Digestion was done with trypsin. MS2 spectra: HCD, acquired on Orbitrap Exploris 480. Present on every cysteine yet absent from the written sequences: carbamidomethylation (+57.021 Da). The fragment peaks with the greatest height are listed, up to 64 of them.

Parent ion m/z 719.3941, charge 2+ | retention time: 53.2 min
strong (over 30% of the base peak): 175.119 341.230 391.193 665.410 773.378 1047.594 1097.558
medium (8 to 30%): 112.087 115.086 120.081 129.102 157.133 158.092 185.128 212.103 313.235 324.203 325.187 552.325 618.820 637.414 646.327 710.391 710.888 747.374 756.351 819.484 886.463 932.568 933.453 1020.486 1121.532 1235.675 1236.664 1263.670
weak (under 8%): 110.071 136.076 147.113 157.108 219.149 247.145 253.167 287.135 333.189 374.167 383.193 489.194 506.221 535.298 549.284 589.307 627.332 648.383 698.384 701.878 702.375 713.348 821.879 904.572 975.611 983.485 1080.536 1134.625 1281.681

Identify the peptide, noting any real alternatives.
ALRPNIPGIDSER
Reliability: 99%
Runners-up: none

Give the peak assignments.
| m/z | ion |
|---|---|
| 112.09 | R-NH3 immonium |
| 157.11 | y1-H2O |
| 157.13 | a2 |
| 158.09 | y1-NH3 |
| 175.12 | y1 |
| 185.13 | b2 |
| 212.10 | int. PN |
| 287.14 | y2-NH3 |
| 313.24 | a3 |
| 324.20 | b3-NH3 |
| 325.19 | int. PNI |
| 341.23 | b3 |
| 374.17 | y3-NH3 |
| 383.19 | int. PGID |
| 391.19 | y3 |
| 489.19 | y4-NH3 |
| 506.22 | y4 |
| 535.30 | b5-NH3 |
| 549.28 | y10^2+ |
| 552.33 | b5 |
| 618.82 | y11-NH3^2+ |
| 627.33 | y11^2+ |
| 637.41 | a6 |
| 648.38 | b6-NH3 |
| 665.41 | b6 |
| 710.39 | parent-H2O^2+ |
| 710.89 | parent-H2O^2+ M+1 |
| 756.35 | y7-NH3 |
| 773.38 | y7 |
| 819.48 | b8 |
| 886.46 | y8 |
| 904.57 | a9 |
| 932.57 | b9 |
| 983.49 | y9-NH3 |
| 1047.59 | b10 |
| 1080.54 | y10-NH3 |
| 1097.56 | y10 |
| 1134.63 | b11 |
| 1235.68 | a12 |
| 1263.67 | b12 |

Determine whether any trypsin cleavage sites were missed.
No.

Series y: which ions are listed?
y1, y3, y4, y7, y8, y10 and y11.

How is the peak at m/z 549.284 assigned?
At m/z 549.284 the ion is y10^2+, which denotes the last 10 residues (PNIPGIDSER), charge 2+.

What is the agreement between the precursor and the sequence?
The computed m/z is 719.3941; the error is therefore 0.0 ppm.